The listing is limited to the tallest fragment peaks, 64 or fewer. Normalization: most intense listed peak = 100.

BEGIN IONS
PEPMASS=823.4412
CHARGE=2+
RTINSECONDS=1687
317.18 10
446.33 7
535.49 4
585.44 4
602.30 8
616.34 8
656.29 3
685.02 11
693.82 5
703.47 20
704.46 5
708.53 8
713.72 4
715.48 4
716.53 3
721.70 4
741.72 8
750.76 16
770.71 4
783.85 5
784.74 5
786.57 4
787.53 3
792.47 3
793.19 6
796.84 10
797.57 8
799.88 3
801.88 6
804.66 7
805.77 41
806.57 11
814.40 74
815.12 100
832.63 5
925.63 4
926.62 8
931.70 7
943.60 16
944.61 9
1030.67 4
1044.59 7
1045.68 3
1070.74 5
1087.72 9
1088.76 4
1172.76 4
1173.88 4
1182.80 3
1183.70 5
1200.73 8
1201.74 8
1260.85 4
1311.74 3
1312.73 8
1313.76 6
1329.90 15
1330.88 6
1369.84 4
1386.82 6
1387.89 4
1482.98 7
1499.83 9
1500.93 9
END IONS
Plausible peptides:
* QTRSELVESGIEGLK [0.99]
Modifications: none | Elemental formula: C69H120N20O26 | Theoretical neutral mass: 1644.8683 Da | Precursor error: -0.3 ppm | Share of listed intensity explained: 45% | Bond coverage: 12 of 14 | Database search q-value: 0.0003 | Protein: Uncharacterized protein YbcI (ybcI, O34380)
What each peak is:
703.47: y7
943.60: b8
750.76: y14-H2O 2+ or b14 2+
1329.90: b12
685.02: b13-H2O 2+
317.18: y3
1087.72: b10
1500.93: y14-NH3
1499.83: b14
944.61: b8 M+1
1312.73: b12-NH3
602.30: b5
797.57: b7-NH3
1200.73: b11
926.62: b8-NH3
616.34: y6
1044.59: y10
931.70: y9
446.33: y4
1386.82: b13
1330.88: b12 M+1
1313.76: b12-NH3 M+1
1183.70: b11-NH3
832.63: y8
704.46: y7 M+1
786.57: a7
1387.89: b13 M+1
1088.76: b10 M+1
1030.67: b9
715.48: b6
1173.88: y11
925.63: b8-H2O
1260.85: y12
1172.76: a11
585.44: b5-NH3
1369.84: b13-NH3
1045.68: y10 M+1
1311.74: b12-H2O
1182.80: b11-H2O

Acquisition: Organism: Bacillus subtilis subsp. subtilis str. 168. Experimental condition: strain: 168 trp+; material: cells (intracellular proteins); extract: Lys-C digest; method: LTQ Orbitrap Elite, CID. MS2 fragmentation method: CID. The fragment scans are low resolution (about ±0.5 m/z).